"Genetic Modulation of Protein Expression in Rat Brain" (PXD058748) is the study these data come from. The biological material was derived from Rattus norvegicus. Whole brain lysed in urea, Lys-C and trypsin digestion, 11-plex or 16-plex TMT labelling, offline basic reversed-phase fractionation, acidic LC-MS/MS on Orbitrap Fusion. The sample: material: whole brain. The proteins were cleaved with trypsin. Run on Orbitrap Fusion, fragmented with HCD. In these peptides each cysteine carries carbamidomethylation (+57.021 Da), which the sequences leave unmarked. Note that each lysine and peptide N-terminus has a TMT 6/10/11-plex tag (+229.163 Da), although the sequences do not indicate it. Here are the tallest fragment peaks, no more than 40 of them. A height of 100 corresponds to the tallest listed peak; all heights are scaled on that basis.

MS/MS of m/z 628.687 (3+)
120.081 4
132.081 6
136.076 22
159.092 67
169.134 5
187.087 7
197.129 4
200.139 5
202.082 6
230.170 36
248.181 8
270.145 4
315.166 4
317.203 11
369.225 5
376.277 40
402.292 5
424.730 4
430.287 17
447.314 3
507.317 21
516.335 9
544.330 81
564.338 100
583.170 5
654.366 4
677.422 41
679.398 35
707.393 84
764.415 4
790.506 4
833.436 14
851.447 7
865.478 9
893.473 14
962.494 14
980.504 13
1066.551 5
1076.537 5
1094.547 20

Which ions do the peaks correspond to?
564.34 y3; 707.39 b4; 544.33 b3; 159.09 imm(W); 677.42 y4; 376.28 y1; 230.17 tag ion; 679.40 a4; 136.08 imm(Y); 507.32 y2; 1094.55 b7; 430.29 b2; 893.47 b5; 962.49 b6-H2O; 980.50 b6; 317.20 b1; 516.34 a3; 865.48 a5; 202.08 internal-SN; 402.29 a2; 1076.54 b7-H2O; 1066.55 a7; 790.51 y5; 315.17 internal-SNL

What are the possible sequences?
SLNYWSNLLGMK
Posterior probability: 99%
Competing matches: none close